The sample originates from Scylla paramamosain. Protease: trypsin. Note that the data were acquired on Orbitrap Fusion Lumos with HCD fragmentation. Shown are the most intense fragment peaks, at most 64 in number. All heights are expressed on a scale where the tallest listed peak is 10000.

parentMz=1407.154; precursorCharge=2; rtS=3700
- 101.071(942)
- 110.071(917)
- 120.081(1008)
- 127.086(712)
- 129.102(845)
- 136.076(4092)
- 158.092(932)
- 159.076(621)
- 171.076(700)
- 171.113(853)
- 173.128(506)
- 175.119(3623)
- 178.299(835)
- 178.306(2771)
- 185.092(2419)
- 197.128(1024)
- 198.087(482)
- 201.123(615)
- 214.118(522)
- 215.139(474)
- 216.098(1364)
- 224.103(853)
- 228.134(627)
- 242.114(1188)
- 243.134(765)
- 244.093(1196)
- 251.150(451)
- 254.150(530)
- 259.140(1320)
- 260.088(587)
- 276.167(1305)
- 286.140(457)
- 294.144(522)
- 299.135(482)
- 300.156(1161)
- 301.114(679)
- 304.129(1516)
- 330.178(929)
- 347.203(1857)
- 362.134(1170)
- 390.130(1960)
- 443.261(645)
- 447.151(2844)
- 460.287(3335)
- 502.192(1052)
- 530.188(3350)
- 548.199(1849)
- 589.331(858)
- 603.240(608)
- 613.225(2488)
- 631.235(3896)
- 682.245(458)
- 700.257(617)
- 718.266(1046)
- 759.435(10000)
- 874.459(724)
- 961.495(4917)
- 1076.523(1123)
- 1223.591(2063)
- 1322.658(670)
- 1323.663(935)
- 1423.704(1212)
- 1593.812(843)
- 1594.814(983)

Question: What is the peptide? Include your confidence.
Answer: (pyro)-QDYGTTSQINEGLTVFDSDGLELATR
Confidence: 99%

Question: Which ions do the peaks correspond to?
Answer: 101.071 = imm Q; 120.081 = imm F; 136.076 = imm Y; 158.092 = y1-17; 159.076 = int(GT); 171.113 = int(GL); 173.128 = int(TV-28); 175.119 = y1; 197.128 = int(LT-18); 198.087 = int(SQ-18); 201.123 = int(TV); 215.139 = int(LT); 216.098 = int(SQ); 228.134 = int(IN); 243.134 = int(LE); 244.093 = int(NE); 259.140 = y2-17; 260.088 = int(SDG); 276.167 = y2; 286.140 = int(DGL); 300.156 = int(EGL); 301.114 = int(NEG); 330.178 = y3-17; 347.203 = y3; 362.134 = a3; 390.130 = b3; 443.261 = y4-17; 447.151 = b4; 460.287 = y4; 530.188 = b5-18; 548.199 = b5; 589.331 = y5; 631.235 = b6-18; 718.266 = b7-18; 759.435 = y7; 874.459 = y8; 961.495 = y9; 1076.523 = y10; 1223.591 = y11; 1322.658 = y12; 1323.663 = y12+i; 1423.704 = y13; 1593.812 = y15; 1594.814 = y15+i

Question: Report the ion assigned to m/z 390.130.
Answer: The ion b3 accounts for m/z 390.130: the first 3 residues (QDY), charge 1+.

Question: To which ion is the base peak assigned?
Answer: m/z 759.435 represents y7, namely the last 7 residues (GLELATR), charge 1+.

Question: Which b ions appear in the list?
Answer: b3, b4 and b5.